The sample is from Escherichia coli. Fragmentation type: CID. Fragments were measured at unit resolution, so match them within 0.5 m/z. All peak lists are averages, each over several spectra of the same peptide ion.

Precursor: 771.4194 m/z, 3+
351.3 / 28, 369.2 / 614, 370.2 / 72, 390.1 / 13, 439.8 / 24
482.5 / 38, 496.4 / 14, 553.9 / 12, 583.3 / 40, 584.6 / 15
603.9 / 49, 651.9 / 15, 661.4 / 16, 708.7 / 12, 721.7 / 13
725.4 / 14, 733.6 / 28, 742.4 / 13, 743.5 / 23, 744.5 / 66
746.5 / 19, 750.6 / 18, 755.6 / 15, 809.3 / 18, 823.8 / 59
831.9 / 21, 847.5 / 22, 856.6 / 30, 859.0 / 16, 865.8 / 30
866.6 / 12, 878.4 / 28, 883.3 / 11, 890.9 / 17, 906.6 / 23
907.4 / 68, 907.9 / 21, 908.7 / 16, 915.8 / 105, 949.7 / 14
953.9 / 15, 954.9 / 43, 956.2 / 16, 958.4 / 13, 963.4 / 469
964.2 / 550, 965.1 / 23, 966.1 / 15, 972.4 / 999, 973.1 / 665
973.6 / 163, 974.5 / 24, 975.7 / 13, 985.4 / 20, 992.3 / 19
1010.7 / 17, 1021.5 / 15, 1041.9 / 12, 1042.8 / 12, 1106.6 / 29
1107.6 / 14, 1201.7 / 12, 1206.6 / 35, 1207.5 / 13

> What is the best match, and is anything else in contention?
HVQPVFAVLDPVYTYTLPPR
Chance of being right: 99%

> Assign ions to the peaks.
y3	369.2
y3 isotope	370.2
b8^2	439.8
y5	583.3
y10^2	603.9
b13^2	733.6
y7	847.5
b15-18^2	856.6
b8	878.4
b16^2	915.8
b17-18^2	963.4
b17^2	972.4
b10	1106.6
b10 isotope	1107.6
y10	1206.6
y10 isotope	1207.5

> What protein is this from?
NADPH-dependent aldehyde reductase YqhD (yqhD, Q46856), residues 167 to 186.

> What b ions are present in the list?
b8, b10, b13, b16 and b17.